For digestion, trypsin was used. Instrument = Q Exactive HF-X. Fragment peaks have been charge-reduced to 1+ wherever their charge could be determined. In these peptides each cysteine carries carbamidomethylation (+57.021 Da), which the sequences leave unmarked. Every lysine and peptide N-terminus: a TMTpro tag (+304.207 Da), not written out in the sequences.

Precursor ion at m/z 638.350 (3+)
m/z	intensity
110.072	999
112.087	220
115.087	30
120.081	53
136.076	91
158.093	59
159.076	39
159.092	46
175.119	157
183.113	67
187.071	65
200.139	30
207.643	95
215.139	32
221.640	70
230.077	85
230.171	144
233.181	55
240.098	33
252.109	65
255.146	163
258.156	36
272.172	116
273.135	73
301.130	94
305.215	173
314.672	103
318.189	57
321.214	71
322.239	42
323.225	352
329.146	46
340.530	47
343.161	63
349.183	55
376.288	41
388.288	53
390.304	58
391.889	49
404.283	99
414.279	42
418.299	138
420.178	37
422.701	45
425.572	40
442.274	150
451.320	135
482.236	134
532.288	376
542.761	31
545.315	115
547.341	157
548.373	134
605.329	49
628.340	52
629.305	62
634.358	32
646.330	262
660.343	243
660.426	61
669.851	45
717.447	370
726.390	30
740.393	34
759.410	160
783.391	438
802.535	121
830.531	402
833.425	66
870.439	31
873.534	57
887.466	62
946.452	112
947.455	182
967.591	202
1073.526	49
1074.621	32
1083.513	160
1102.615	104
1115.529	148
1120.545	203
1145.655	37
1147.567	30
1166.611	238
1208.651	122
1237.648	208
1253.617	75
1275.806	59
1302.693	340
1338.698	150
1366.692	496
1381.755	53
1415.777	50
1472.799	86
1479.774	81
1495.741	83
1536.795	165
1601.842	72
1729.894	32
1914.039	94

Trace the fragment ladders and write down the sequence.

With a charge of 3+, the precursor at m/z 638.350 amounts to 1912.028 Da as a neutral molecule.

The y ions, taken from the C-terminus, build up from water plus a proton (19.018):
y1 175.119: +156.101 = R
y2 272.172: +97.053 = P
y4 532.288: +260.116 = a gap that could be L/I + M(+15.99), or P + Y
y5 646.330: +114.042 = N
y6 783.391: +137.061 = H
y7 946.452: +163.061 = Y
y8 1083.513: +137.061 = H
y10 1253.617: +170.104 = a gap that could be A + V, or G + L/I
y11 1366.692: +113.075 = L/I
y12 1495.741: +129.049 = E
Delta (MH+ - last y): 417.29 = L/I with the terminal +304.21

The b series goes from the N-terminus, and its starting value is a proton (1.007):
b1 418.299: +417.292 = L/I with the terminal +304.21
b2 547.341: +129.042 = E
b3 660.426: +113.085 = L/I
b4 717.447: +57.021 = G
b5 830.531: +113.084 = L/I
b6 967.591: +137.060 = H
b? 1381.755: +414.164 = a gap (residues unknown)

From these steps alone: LELGLHYHN[260.116 Da]PR. Any L could be I.

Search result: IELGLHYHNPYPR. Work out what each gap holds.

Gap 260.116 -> PY (260.116)
Its calculated mass is 1912.028 Da, and the precursor gives 1912.028.

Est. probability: 99%
Peak identities:
  175.119 y1
  272.172 y2
  532.288 y4
  646.330 y5
  783.391 y6
  946.452 y7
  1083.513 y8
  1253.617 y10
  1366.692 y11
  1495.741 y12
  418.299 b1
  547.341 b2
  660.426 b3
  717.447 b4
  830.531 b5
  967.591 b6
  634.358 b8^2+
  1381.755 b9
  158.093 y1-NH3
  255.146 y2-NH3
  629.305 y5-NH3
  390.304 a1
  802.535 a5
  252.109 internal HN
  273.135 internal HY-CO
  301.130 internal HY
  110.072 Imm-H
  112.087 Imm-R-NH3
  136.076 Imm-Y
  305.215 intact tag